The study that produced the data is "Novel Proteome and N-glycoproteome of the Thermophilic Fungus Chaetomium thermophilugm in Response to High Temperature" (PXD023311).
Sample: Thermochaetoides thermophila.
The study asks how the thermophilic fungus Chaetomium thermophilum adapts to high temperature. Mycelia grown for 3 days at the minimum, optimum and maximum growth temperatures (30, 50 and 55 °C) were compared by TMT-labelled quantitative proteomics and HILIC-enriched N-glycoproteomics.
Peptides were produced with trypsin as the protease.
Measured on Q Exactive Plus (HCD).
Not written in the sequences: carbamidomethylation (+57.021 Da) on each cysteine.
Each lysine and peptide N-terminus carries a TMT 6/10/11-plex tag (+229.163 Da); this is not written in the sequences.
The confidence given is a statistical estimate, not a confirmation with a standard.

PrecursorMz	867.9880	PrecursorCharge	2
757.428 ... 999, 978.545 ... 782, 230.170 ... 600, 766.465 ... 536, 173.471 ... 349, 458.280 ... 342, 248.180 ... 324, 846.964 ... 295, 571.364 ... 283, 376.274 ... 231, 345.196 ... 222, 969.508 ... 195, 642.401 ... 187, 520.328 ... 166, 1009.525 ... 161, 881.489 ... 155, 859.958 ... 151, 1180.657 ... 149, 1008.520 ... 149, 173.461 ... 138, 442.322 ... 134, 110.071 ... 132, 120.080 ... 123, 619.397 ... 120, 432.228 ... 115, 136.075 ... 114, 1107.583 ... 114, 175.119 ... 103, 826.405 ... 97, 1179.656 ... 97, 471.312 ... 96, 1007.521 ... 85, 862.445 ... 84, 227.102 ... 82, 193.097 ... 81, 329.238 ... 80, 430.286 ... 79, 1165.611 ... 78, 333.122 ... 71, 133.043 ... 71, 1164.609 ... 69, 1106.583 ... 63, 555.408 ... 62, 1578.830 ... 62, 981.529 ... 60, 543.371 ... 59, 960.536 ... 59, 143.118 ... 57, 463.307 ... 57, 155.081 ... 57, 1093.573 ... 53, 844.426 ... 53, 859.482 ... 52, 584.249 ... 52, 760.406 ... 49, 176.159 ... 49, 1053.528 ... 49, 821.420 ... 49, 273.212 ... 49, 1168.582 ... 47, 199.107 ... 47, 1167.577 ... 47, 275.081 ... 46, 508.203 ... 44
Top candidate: DLIADPN[Deamidated]FVGSK (very strong)
PTMs: deamidation on N7
Calculated monoisotopic mass: 1733.9605 Da
Precursor mass error: +0.5 ppm
Explained intensity: 56%
From protein: Phosphoglucomutase (CTHT_0010310, G0S0K2)
Measured neutral mass: 1733.961 Da
Peaks accounted for:
757.428 ... 999 (b5), 978.545 ... 782 (y7), 230.170 ... 600 (tag ion), 766.465 ... 536 (y5), 173.471 ... 349 (?), 458.280 ... 342 (b2), 248.180 ... 324 (?), 846.964 ... 295 (?), 571.364 ... 283 (b3), 376.274 ... 231 (y1), 345.196 ... 222 (b1), 969.508 ... 195 (b7), 642.401 ... 187 (b4), 520.328 ... 166 (y3), 1009.525 ... 161 (?), 881.489 ... 155 (y6), 859.958 ... 151 (?), 1180.657 ... 149 (?), 1008.520 ... 149 (?), 173.461 ... 138 (?), 442.322 ... 134 (?), 110.071 ... 132 (?), 120.080 ... 123 (imm(F)), 619.397 ... 120 (y4), 432.228 ... 115 (?), 136.075 ... 114 (?), 1107.583 ... 114 (?), 175.119 ... 103 (?), 826.405 ... 97 (?), 1179.656 ... 97 (?), 471.312 ... 96 (?), 1007.521 ... 85 (?), 862.445 ... 84 (?), 227.102 ... 82 (?), 193.097 ... 81 (?), 329.238 ... 80 (?), 430.286 ... 79 (a2), 1165.611 ... 78 (y9 isotope), 333.122 ... 71 (?), 133.043 ... 71 (?), 1164.609 ... 69 (y9), 1106.583 ... 63 (?), 555.408 ... 62 (?), 1578.830 ... 62 (?), 981.529 ... 60 (?), 543.371 ... 59 (a3), 960.536 ... 59 (y7-H2O), 143.118 ... 57 (?), 463.307 ... 57 (y2), 155.081 ... 57 (?), 1093.573 ... 53 (y8), 844.426 ... 53 (?), 859.482 ... 52 (?), 584.249 ... 52 (?), 760.406 ... 49 (?), 176.159 ... 49 (?), 1053.528 ... 49 (?), 821.420 ... 49 (?), 273.212 ... 49 (?), 1168.582 ... 47 (?), 199.107 ... 47 (?), 1167.577 ... 47 (?), 275.081 ... 46 (?), 508.203 ... 44 (?)